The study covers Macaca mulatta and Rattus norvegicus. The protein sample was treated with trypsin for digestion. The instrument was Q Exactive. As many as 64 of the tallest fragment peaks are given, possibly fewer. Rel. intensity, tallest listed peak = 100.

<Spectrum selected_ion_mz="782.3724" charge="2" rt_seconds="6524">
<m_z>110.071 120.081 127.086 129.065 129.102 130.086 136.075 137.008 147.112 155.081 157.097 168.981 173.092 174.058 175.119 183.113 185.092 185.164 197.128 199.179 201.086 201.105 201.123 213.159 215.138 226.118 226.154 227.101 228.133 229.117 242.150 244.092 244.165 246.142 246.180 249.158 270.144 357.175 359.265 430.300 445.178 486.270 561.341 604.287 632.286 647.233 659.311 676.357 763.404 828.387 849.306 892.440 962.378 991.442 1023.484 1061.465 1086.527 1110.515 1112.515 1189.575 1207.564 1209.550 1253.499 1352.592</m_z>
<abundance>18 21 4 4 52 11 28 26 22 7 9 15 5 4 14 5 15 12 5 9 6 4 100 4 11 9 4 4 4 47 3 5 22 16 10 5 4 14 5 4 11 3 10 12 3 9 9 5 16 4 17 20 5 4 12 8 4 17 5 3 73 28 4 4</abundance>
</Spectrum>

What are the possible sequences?
DLQPSMESDMALVK
Reliability: 99%

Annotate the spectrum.
ion	m/z
y1-H2O	129.102
y1-NH3	130.086
y1	147.112
internal PS-CO	157.097
internal PS	185.092
internal LV-CO	185.164
a2	201.123
internal LV	213.159
internal QP	226.118
b2	229.117
internal LQ	242.150
y2	246.180
b3	357.175
y3	359.265
y4	430.300
y5	561.341
y11++	604.287
internal PSMESD	647.233
y12-H2O++	659.311
y7	763.404
y8	892.440
y9	1023.484
y10	1110.515
y11	1207.564

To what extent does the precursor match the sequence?
-1.1 ppm, based on a calculated m/z of 782.3733.